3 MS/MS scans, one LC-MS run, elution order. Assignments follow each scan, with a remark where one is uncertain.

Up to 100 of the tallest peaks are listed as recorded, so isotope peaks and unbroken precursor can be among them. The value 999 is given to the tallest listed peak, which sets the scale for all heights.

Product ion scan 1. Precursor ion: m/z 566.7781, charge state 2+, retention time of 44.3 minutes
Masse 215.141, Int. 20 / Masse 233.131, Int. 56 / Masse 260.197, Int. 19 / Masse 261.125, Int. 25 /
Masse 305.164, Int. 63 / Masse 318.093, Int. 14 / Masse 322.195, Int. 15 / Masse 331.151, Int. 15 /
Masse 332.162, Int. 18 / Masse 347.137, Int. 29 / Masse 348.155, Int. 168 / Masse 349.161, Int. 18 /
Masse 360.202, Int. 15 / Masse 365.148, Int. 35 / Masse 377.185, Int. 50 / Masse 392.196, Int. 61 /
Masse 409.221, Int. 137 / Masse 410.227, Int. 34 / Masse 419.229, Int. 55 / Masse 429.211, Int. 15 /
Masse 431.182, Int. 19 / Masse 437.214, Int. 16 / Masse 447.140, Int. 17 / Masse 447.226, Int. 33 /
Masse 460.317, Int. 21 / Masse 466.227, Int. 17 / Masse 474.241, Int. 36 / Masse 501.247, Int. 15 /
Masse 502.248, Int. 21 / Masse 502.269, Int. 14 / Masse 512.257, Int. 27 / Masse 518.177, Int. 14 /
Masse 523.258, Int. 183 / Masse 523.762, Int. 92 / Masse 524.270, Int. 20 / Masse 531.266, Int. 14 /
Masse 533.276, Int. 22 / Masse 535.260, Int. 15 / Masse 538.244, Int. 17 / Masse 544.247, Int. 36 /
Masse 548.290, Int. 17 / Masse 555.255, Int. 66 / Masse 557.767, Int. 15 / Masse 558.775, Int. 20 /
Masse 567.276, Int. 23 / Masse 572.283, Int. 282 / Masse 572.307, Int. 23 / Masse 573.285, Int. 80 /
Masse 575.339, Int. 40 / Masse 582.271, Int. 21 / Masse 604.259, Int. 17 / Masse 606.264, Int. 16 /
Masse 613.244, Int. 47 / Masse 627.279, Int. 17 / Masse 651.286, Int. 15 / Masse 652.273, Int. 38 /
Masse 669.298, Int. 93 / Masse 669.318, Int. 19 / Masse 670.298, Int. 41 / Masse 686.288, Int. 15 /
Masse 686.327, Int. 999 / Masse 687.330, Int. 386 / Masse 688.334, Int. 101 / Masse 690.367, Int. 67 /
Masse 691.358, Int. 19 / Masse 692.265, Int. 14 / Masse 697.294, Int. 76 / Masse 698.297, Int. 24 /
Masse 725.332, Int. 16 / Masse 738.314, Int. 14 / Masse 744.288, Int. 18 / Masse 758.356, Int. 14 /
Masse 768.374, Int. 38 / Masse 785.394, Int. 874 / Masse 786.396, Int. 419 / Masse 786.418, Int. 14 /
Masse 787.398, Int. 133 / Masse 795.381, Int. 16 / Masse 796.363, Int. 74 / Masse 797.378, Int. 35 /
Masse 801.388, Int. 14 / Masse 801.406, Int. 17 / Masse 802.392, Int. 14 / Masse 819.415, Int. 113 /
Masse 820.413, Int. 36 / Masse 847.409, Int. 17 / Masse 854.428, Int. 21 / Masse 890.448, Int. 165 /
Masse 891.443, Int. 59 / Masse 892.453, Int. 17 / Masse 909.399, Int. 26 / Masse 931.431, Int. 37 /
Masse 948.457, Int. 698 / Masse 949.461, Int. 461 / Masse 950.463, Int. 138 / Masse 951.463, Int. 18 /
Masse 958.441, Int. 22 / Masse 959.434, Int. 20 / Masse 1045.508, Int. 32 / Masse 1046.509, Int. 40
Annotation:
| m/z | ion |
|---|---|
| 409.221 | y3 |
| 572.283 | y4 |
| 686.327 | y5 |
| 785.394 | y6 |
| 948.457 | y7 |
| 1045.508 | y8 |
| 523.258 | y8++ |
| 348.155 | b3 |
| 447.226 | b4 |
| 305.164 | y2-NH3 |
| 392.196 | y3-NH3 |
| 555.255 | y4-NH3 |
| 669.298 | y5-NH3 |
| 768.374 | y6-NH3 |
| 931.431 | y7-NH3 |
| 429.211 | b4-H2O |
| 419.229 | a4 |
| 557.767 | precursor-H2O++ |
| 233.131 | internal PY-CO |
| 261.125 | internal PY |
| 347.137 | internal NYS-H2O |
| 365.148 | internal NYS |
| 377.185 | internal YVN |
| 349.161 | b3 isotope |
| 410.227 | y3 isotope |
| 523.762 | y8++ isotope |
| 573.285 | y4 isotope |
| 670.298 | y5-NH3 isotope |
| 687.330 | y5 isotope |
| 688.334 | y5 2nd isotope |
| 786.396 | y6 isotope |
| 787.398 | y6 2nd isotope |
| 949.461 | y7 isotope |
| 950.463 | y7 2nd isotope |
| 951.463 | y7 3rd isotope |
| 1046.509 | y8 isotope |
Call: SPYVNYSFR
Probability: 0.99
Could also be: none in contention
Cleavages seen: 6 of 8

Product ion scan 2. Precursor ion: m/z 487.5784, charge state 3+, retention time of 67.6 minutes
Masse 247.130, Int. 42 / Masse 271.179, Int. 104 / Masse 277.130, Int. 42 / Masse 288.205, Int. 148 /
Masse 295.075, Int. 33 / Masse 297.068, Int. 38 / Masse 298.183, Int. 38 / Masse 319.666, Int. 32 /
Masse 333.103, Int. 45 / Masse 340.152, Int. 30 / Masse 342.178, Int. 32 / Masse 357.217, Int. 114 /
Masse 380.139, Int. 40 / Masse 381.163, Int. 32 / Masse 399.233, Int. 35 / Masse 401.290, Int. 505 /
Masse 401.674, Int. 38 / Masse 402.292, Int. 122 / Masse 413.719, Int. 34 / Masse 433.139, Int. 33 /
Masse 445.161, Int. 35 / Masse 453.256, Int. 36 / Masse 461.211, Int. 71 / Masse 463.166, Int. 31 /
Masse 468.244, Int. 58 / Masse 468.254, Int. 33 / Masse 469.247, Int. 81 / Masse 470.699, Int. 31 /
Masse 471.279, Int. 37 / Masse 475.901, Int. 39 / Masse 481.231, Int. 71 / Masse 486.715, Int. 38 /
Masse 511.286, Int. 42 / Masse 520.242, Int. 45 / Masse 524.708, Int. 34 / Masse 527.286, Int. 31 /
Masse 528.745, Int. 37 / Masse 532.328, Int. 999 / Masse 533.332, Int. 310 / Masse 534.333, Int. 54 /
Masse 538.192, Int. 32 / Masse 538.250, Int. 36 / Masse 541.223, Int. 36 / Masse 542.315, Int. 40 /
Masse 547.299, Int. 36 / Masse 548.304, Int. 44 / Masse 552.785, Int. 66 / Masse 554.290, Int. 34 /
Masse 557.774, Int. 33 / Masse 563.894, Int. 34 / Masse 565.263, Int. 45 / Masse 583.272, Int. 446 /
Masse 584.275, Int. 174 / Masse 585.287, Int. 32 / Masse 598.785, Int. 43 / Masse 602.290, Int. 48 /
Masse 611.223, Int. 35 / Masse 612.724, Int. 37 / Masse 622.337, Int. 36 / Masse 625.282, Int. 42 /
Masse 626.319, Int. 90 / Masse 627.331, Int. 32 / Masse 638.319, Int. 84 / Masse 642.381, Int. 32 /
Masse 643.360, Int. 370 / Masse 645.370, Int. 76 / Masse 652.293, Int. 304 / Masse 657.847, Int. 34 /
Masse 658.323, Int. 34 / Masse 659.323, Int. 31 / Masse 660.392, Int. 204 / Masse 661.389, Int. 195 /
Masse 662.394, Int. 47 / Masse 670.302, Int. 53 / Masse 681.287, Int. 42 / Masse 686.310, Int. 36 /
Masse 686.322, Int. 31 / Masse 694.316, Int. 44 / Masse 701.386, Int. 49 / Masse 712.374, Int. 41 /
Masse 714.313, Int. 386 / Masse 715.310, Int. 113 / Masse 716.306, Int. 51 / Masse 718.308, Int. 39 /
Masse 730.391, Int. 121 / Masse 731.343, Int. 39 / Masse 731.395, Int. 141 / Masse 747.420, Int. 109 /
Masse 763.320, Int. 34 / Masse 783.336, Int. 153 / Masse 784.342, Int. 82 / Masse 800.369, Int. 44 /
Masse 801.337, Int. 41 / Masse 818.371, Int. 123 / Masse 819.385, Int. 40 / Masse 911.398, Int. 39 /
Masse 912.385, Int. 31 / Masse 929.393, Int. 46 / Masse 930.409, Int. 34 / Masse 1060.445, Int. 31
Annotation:
| m/z | ion |
|---|---|
| 288.205 | y2 |
| 401.290 | y3 |
| 532.328 | y4 |
| 660.392 | y5 |
| 747.420 | y6 |
| 340.152 | b3 |
| 468.244 | b4 |
| 583.272 | b5 |
| 714.313 | b6 |
| 801.337 | b7 |
| 929.393 | b8 |
| 1060.445 | b9 |
| 271.179 | y2-NH3 |
| 643.360 | y5-NH3 |
| 730.391 | y6-NH3 |
| 552.785 | y9-NH3++ |
| 565.263 | b5-H2O |
| 783.336 | b7-H2O |
| 911.398 | b8-H2O |
| 912.385 | b8-NH3 |
| 686.322 | a6 |
| 357.217 | internal DLK |
| 402.292 | y3 isotope |
| 533.332 | y4 isotope |
| 534.333 | y4 2nd isotope |
| 584.275 | b5 isotope |
| 715.310 | b6 isotope |
| 784.342 | b7-H2O isotope |
Call: [-18.0106]-EDLKDMSQMILR
Probability: 0.70
Could also be: none in contention

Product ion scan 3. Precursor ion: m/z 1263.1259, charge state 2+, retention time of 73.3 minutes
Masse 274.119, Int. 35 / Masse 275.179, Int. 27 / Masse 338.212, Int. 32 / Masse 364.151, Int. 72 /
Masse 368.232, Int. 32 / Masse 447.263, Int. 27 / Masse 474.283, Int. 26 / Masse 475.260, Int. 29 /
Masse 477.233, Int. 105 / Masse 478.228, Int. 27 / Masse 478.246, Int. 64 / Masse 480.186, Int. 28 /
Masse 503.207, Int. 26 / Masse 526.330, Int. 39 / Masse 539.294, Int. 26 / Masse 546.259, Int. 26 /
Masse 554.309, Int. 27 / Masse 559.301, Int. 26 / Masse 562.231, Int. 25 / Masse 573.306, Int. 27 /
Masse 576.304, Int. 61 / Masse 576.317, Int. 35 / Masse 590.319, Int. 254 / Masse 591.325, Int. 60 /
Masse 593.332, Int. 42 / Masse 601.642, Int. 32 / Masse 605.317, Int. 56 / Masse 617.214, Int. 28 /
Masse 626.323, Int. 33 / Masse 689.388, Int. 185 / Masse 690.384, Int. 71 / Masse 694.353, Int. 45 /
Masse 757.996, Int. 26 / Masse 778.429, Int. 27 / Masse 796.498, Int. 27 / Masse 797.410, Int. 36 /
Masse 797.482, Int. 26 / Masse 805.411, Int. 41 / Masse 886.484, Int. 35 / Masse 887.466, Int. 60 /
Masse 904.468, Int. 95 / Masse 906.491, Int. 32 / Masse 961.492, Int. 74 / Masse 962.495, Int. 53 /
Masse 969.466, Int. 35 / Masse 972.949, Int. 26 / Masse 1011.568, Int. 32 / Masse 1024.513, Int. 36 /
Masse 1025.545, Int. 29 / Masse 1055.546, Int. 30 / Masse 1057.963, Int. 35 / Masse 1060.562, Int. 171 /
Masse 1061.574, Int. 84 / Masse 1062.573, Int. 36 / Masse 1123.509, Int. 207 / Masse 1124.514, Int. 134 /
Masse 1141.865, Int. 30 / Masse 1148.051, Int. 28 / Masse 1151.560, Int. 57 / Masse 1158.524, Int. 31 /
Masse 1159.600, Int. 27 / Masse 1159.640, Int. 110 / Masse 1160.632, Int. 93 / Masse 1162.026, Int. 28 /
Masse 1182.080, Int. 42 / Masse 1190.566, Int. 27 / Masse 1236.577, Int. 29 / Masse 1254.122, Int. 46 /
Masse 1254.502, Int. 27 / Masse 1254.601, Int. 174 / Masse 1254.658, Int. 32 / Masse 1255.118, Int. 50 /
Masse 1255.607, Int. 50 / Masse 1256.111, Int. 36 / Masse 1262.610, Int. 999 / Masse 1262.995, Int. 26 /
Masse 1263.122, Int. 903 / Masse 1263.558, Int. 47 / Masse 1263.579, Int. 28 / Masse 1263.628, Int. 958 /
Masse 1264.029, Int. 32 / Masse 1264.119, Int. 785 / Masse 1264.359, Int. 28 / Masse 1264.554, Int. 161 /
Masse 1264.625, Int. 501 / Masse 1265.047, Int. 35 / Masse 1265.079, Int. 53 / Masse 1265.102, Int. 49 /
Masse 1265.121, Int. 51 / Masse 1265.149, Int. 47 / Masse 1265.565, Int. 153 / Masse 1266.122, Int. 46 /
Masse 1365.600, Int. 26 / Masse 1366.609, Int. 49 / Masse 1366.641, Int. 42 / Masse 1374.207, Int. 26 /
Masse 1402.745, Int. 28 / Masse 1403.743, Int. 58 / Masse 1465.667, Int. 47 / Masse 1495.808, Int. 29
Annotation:
| m/z | ion |
|---|---|
| 605.317 | y5 |
| 1123.509 | y9 |
| 1366.609 | y11 |
| 1465.667 | y12 |
| 364.151 | b3 |
| 477.233 | b4 |
| 590.319 | b5 |
| 689.388 | b6 |
| 904.468 | b8 |
| 961.492 | b9 |
| 1060.562 | b10 |
| 1159.640 | b11 |
| 1402.745 | b13 |
| 886.484 | b8-H2O |
| 887.466 | b8-NH3 |
| 1254.122 | precursor-H2O++ |
| 1254.601 | precursor-NH3++ |
| 1263.122 | precursor++ |
| 591.325 | b5 isotope |
| 962.495 | b9 isotope |
| 1061.574 | b10 isotope |
| 1062.573 | b10 2nd isotope |
| 1124.514 | y9 isotope |
| 1263.628 | precursor++ isotope |
| 1264.119 | precursor++ 2nd isotope |
| 1264.625 | precursor++ 3rd isotope |
Call: YAELLVSQGVVN[+0.9840]QPEYEEEISK
Probability: 0.35
Could also be: YAELLVSQGVVNQ[+0.9840]PEYEEEISK (0.25)
The peaks do not settle the modification site.

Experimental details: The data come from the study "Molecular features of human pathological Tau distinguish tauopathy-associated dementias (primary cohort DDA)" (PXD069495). Sample species: Homo sapiens. Peptides were generated by digestion with trypsin. The instrument used was timsTOF Pro.